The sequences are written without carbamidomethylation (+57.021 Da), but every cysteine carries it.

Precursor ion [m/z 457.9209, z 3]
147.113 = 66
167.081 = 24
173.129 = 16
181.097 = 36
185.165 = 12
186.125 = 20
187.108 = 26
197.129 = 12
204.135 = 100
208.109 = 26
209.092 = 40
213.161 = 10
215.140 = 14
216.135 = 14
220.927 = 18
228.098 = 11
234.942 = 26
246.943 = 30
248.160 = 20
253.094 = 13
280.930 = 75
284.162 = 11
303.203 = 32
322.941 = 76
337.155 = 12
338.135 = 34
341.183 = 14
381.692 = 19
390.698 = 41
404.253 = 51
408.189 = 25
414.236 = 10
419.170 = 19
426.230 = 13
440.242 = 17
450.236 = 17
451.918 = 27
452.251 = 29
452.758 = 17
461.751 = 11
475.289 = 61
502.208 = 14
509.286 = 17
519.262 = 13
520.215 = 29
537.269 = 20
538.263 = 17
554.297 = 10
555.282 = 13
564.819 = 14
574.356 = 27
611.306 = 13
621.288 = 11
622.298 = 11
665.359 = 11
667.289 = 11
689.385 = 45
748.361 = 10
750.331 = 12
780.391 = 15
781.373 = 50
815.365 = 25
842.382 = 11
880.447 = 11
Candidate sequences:
1. QPELSKDVATVGK, probability 99%
Chemical formula: C59H102N16O21; Calculated mass: 1370.7405 Da; Mass error: +0.2 ppm; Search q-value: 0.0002
Assignments: y1 = 147.11 | y2-H2O = 186.13 | y2-NH3 = 187.11 | y2 = 204.14 | b2-H2O = 208.11 | b2-NH3 = 209.09 | SK internal = 216.14 | y3 = 303.20 | b3-H2O = 337.16 | b3-NH3 = 338.14 | b7-H2O 2+ = 390.70 | y4 = 404.25 | KDVA internal = 414.24 | b4-H2O = 450.24 | p-H2O 3+ = 451.92 | p-NH3 3+ = 452.25 | y9 2+ = 452.76 | y5 = 475.29 | b5-H2O = 537.27 | b5 = 555.28 | y11-H2O 2+ = 564.82 | y6 = 574.36 | b6-H2O = 665.36 | y7 = 689.39 | b7-H2O = 780.39 | b7-NH3 = 781.37 | b8-NH3 = 880.45

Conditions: Sample details: organism: Plasmodium falciparum; strain: NF54; extract: streptavidin pull-down of biotinylated proteins; method: nanoLC-MS/MS Orbitrap Exploris 480 DDA positive mode. Digestion of the proteins employed trypsin. Fragmentation technique: HCD.